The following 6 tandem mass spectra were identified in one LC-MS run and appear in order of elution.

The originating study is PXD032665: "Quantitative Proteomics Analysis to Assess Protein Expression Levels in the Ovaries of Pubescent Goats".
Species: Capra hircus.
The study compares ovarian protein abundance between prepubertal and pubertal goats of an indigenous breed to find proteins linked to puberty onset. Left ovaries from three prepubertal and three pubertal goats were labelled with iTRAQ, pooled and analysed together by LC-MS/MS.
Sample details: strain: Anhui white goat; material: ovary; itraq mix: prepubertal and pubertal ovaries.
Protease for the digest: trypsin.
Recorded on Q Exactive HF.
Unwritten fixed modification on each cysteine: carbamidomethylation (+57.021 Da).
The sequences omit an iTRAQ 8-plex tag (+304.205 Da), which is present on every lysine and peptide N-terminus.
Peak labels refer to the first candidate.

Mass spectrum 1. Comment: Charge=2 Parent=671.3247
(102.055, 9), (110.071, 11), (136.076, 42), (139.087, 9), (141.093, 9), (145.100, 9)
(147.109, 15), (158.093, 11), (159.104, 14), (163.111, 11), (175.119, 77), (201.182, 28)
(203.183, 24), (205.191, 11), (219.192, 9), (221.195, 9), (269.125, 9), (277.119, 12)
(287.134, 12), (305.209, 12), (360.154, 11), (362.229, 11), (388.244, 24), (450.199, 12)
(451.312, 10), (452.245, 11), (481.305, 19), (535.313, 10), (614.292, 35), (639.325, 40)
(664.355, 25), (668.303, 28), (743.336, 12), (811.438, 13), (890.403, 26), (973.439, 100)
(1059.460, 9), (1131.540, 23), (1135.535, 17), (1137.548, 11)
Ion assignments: 102.055 [Imm-E]; 136.076 [Imm-Y]; 158.093 [y1-NH3+]; 175.119 [y1+]; 287.134 [y2-NH3+]; 450.199 [y3-NH3+]; 452.245 [b1+]; 614.292 [y4+]; 639.325 [precursor-CH4SO++]; 664.355 [b3-CH4SO+]; 743.336 [y5+]; 890.403 [y6+]
Candidate sequences:
1. M(+15.99)FEFYER	firm, 99%
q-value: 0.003; Measured neutral mass: 1340.635 Da; Order not fixed by the main ion series: F4-E6

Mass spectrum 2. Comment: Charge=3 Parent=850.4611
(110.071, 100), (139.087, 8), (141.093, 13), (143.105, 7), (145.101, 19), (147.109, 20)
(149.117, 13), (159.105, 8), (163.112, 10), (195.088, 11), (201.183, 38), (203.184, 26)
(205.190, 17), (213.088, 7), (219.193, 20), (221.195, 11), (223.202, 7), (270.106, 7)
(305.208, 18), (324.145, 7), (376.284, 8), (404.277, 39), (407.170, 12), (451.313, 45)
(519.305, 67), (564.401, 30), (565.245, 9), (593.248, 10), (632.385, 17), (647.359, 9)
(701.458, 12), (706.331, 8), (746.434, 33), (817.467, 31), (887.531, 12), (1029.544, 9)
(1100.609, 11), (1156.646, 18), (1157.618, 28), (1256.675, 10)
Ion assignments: 110.071 [Imm-H]; 195.088 [internal HG]; 213.088 [internal PD]; 270.106 [internal GPD]; 324.145 [internal WH]; 376.284 [a1+]; 404.277 [b1+]; 451.313 [y1+]; 519.305 [b2+]; 564.401 [y2+]; 632.385 [b3+]; 647.359 [y8++]; 701.458 [y3+]; 746.434 [b4+]; 817.467 [b5+]; 887.531 [y4+]; 1029.544 [b7+]; 1100.609 [b8+]; 1156.646 [y7+]; 1157.618 [b9+]; 1256.675 [b10+]
Candidate sequences:
1. VDINAPDAGVHGPDWHLK	firm, 99%
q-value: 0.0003; Measured neutral mass: 2548.361 Da; Order not fixed by the main ion series: P6-D7, G12-D14

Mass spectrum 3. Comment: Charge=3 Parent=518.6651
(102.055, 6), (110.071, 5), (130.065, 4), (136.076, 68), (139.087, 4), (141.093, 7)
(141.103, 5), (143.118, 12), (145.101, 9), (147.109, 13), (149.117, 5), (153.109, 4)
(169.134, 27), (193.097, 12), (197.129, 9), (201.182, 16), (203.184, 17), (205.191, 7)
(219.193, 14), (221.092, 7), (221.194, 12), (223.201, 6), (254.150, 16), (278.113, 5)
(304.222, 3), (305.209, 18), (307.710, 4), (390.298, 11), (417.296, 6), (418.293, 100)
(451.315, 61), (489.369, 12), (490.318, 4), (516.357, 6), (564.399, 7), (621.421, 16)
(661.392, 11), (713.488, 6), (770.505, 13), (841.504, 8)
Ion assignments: 136.076 [Imm-Y]; 169.134 [internal VP-CO]; 193.097 [internal GY-CO]; 197.129 [internal VP]; 221.092 [internal GY]; 254.150 [internal PVG]; 278.113 [internal GYG]; 305.209 [intact tag]; 390.298 [a1+]; 418.293 [b1+]; 451.315 [y1+]; 489.369 [a2+]; 564.399 [y2+]; 621.421 [y3+]; 713.488 [b4+]; 770.505 [b5+]; 841.504 [y5+]
Candidate sequences:
1. LVPVGYGIK	firm, 99%
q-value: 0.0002; Measured neutral mass: 1552.973 Da; Order not fixed by the main ion series: V2-V4

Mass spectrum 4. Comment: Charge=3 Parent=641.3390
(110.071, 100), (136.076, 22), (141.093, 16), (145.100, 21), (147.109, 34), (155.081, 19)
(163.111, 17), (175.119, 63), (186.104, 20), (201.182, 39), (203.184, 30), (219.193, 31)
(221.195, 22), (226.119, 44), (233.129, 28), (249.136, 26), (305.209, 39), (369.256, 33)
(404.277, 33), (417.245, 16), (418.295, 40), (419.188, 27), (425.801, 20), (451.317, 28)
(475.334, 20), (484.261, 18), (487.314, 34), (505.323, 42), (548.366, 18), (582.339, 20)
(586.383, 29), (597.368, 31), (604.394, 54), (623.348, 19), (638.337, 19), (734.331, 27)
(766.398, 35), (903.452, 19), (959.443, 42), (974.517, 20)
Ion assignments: 136.076 [Imm-Y]; 175.119 [y1+]; 418.295 [b1+]; 419.188 [y3+]; 487.314 [b2-H2O+]; 505.323 [b2+]; 586.383 [b3-H2O+]; 604.394 [b3+]; 734.331 [y6+]; 959.443 [y8+]
Candidate sequences:
1. LSVPYVPQVTDEDR	firm, 99%
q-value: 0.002; Measured neutral mass: 1920.995 Da; Order not fixed by the main ion series: P4-V6, P7-Q8, V9-D11, E12-D13

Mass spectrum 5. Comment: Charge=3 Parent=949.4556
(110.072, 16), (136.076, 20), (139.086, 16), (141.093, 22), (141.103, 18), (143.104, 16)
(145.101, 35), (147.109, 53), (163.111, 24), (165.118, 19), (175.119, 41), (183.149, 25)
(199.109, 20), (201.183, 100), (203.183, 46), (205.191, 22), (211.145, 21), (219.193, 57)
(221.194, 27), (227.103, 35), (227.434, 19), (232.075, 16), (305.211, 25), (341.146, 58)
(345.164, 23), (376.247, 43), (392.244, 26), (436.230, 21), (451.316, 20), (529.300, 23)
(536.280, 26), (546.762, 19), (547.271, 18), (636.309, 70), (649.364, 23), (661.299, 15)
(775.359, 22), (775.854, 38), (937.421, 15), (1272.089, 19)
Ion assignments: 136.076 [Imm-Y]; 175.119 [y1+]; 305.211 [intact tag]; 376.247 [b1+]; 436.230 [y3+]; 536.280 [b2+]; 546.762 [y9++]; 636.309 [y5+]; 649.364 [b3+]; 661.299 [y11++]; 775.359 [y13++]; 775.854 [y13++ iso1]
Candidate sequences:
1. ACLISLGYDVENDRQGDAEFNR	good, 90%
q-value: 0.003; Measured neutral mass: 2845.345 Da; Order not fixed by the main ion series: I4-D9, V10-E11, N12-D13, R14-D17, A18-E19, F20-N21

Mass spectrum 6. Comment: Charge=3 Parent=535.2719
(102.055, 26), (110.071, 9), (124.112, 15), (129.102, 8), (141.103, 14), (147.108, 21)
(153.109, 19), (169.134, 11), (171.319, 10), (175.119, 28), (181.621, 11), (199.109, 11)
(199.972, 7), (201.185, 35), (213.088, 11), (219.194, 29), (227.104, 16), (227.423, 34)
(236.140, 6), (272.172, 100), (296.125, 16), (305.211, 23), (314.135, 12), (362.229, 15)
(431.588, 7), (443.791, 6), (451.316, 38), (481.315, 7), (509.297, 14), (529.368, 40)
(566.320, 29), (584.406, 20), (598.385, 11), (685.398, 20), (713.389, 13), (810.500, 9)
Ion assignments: 102.055 [Imm-E]; 175.119 [y1+]; 272.172 [y2+]; 305.211 [intact tag]; 362.229 [b1+]; 481.315 [a2+]; 509.297 [b2+]; 566.320 [b3+]; 685.398 [a4+]; 713.389 [b4+]
Candidate sequences:
1. GFGFVEFEDPR	firm, 99%
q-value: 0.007; Measured neutral mass: 1602.794 Da; Order not fixed by the main ion series: V5-D9